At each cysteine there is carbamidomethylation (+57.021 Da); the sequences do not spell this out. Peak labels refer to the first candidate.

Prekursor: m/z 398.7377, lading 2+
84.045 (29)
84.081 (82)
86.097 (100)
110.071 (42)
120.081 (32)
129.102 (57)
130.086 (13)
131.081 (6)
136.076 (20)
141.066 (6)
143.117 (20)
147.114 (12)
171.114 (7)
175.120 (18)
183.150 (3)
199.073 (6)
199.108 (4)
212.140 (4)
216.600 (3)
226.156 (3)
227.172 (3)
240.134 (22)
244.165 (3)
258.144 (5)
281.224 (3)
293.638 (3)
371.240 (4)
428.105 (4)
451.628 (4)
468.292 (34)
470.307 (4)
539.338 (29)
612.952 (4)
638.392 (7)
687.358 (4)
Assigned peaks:
131.08 a2
141.07 b2-H2O
175.12 y1
240.13 b3-H2O
258.14 b3
371.24 y3
468.29 y4
539.34 y5
638.39 y6
Interpretation: GTVAPPVR
Confidence: near certain
Modifications: none
Calculated mass: 795.4603 Da
Intensity explained: 22%
Cleavages seen: 5 of 7
From protein: Isoaspartyl peptidase/L-asparaginase (Asrgl1, Q8C0M9)
Precursor neutral mass: 795.461 Da

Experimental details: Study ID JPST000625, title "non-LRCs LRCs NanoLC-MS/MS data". Sample origin: Mus musculus. Conditions of this sample: material: neural progenitor cells (CD133+CD24–), lateral ganglionic eminence; genotype: Tet-on H2B-GFP transgenic; treatment: doxycycline pulse at E9.5; time: embryonic day 17.5. The peptides result from digestion with trypsin. MS instrument: Q Exactive.